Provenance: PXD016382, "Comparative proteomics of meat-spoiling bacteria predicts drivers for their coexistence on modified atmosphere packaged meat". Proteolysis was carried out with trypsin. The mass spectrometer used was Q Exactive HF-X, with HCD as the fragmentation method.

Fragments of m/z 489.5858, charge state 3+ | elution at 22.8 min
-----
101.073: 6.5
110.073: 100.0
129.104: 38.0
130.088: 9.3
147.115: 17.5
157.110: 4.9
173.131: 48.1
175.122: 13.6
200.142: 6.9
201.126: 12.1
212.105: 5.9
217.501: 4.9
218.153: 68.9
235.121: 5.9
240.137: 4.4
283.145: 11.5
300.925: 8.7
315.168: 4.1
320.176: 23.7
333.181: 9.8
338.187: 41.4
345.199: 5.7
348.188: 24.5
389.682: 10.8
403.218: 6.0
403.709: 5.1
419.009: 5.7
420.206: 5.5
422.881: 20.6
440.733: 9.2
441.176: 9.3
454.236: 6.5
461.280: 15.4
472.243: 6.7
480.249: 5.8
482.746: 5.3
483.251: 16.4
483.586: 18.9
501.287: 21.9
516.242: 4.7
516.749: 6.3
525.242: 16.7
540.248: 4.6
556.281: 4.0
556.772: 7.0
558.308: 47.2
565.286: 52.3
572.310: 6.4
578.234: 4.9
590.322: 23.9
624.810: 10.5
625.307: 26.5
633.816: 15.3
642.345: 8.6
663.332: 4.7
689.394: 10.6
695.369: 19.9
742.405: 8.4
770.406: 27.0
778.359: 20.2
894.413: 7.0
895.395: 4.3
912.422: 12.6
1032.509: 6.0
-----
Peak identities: y1 +K = 147.115, y2 +A = 218.153, y3 +D = 333.181, y4 +K = 461.280, y5 +E = 590.322, y6 +V = 689.394, y6^2 = 345.199, y9 +NND = 1032.509, y10^2 +P = 565.286, y11^2 +H = 633.816, y11^3 = 422.881, b2 +SI = 201.126, b3 +H = 338.187, b6 +PNN = 663.332, b7 +D = 778.359, b7^2 = 389.682, b11^2 = 625.307, y1-H2O = 129.104, y1-NH3 = 130.088, y2-H2O = 200.142, y3-H2O = 315.168, y5-H2O = 572.310, y10-H2O^2 = 556.281, y10-NH3^2 = 556.772, y11-H2O^2 = 624.810, b3-H2O = 320.176, a2 = 173.131, parent-H2O^3 = 483.586, internal-PN = 212.105, internal-HP = 235.121, internal-PNND = 441.176, internal-PNNDV = 540.248, imm. H = 110.073
Proposed peptide: SIHPNNDVEKDAK, probability 99%
Elemental formula: C61H99N19O23
Precursor error: +13.2 ppm
Intensity explained: 66%
Bond coverage: 10 of 12
Protein: DUF402 family protein (BTBSAS_260002, A0A1D2KWV4)
Residues: 174-186
Precursor neutral mass: 1465.736 Da
Residues whose order the peaks leave open: S1-I2
Another precursor seems to contribute: RPYAPGQHGPTQR, charge 3, m/z 488.93; its peaks: y1 = 175.122, y4 = 501.287, y5 = 558.308, b6 = 642.345, y6 = 695.369, b7 = 770.406